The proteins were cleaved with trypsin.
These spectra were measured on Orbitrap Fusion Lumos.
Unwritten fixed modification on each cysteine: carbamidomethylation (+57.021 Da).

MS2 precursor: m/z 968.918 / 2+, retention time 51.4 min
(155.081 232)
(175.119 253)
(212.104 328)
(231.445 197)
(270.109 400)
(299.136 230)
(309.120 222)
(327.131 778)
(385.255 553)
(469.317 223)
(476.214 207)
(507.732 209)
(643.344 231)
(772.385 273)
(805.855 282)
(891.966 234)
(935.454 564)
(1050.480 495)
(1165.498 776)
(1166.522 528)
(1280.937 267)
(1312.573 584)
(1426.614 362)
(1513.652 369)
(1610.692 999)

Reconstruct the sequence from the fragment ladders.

Precursor: m/z 968.918; charge: 2+; neutral mass: 1935.821 Da.

With water plus a proton (19.018) as the starting point, the y ladder from the C-terminus reads:
y1 175.119: +156.101 = R
y3 385.255: +210.136 = possibly L/I + P
y5 643.344: +258.089 = a gap consistent with E + E
y6 772.385: +129.041 = E
y7 935.454: +163.069 = Y
y8 1050.480: +115.026 = D
y9 1165.498: +115.018 = D
y10 1312.573: +147.075 = F
y11 1426.614: +114.041 = N
y12 1513.652: +87.038 = S
y13 1610.692: +97.040 = P
Gap from the last y ion to MH+: 326.14 = a gap consistent with Y + Y

Beginning at a proton (1.007), read the b ions from the N-terminus:
b2 155.081: +154.074 = possibly G + P
b3 212.104: +57.023 = G
b4 327.131: +115.027 = D

Partial sequence: <154.074>GDPSNFDDYE<258.089><210.136>R.

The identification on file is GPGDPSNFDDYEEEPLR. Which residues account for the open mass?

154.074: GP, 154.074 by calculation
258.089: EE, 258.085 by calculation
210.136: PL, 210.137 by calculation
The whole peptide comes to 1935.812 Da, against 1935.821 measured.

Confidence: 99%
Peak annotations: 155.081 = b2 | 175.119 = y1 | 212.104 = b3 | 270.109 = int(PGD) | 299.136 = a4 | 309.120 = b4-H2O | 327.131 = b4 | 385.255 = y3 | 643.344 = y5 | 772.385 = y6 | 805.855 = y13^2+ | 935.454 = y7 | 1050.480 = y8 | 1165.498 = y9 | 1312.573 = y10 | 1426.614 = y11 | 1513.652 = y12 | 1610.692 = y13